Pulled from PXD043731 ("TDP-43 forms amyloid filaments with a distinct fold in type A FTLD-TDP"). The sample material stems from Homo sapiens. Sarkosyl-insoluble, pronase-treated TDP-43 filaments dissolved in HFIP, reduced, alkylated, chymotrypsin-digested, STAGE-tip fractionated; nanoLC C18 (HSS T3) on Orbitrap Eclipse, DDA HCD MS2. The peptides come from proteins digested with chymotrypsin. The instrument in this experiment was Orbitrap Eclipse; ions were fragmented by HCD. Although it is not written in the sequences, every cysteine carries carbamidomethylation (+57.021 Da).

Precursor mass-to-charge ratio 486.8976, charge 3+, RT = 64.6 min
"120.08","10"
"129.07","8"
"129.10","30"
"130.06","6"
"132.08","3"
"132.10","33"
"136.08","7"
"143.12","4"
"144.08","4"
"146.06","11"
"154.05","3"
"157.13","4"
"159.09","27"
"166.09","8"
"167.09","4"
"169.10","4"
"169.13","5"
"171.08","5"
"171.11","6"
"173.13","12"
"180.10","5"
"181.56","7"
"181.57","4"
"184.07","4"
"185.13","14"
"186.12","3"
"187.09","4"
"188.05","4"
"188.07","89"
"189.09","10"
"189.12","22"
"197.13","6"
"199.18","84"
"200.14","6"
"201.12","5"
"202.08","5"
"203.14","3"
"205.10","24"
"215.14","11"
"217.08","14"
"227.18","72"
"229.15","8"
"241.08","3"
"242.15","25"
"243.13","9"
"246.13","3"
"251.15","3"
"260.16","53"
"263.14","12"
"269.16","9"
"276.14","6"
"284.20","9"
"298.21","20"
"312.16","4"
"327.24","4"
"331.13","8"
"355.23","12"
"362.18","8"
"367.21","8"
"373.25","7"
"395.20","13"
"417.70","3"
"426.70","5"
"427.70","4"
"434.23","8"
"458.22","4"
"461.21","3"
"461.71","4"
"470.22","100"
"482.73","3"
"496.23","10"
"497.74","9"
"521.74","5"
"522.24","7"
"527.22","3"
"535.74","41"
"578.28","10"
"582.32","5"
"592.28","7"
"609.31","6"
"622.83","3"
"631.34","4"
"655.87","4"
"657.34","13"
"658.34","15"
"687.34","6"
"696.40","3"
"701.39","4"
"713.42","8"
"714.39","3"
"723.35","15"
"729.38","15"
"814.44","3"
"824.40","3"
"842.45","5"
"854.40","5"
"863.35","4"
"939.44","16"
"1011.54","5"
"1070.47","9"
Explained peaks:
159.09 imm. W
187.09 y1-H2O
189.09 a2
205.10 y1
217.08 b2
276.14 y2
331.13 b3
461.21 b8-H2O²⁺
461.71 b8-H2O²⁺ iso1
470.22 b8²⁺
496.23 internal SRHD
527.22 b9-NH3²⁺
535.74 b9²⁺
592.28 b10²⁺
687.34 b6
824.40 b7
939.44 b8
1070.47 b9
Best match: SENLSRHDMLAW [firm, 99%]
Elemental formula: C62H95N19O20S; Calculated monoisotopic mass: 1457.6721 Da; Precursor error: -0.8 ppm; Intensity explained: 25%; Species: Homo sapiens; Observed mass: 1457.671 Da; Stretches of unproven order: S1-E2, L4-R6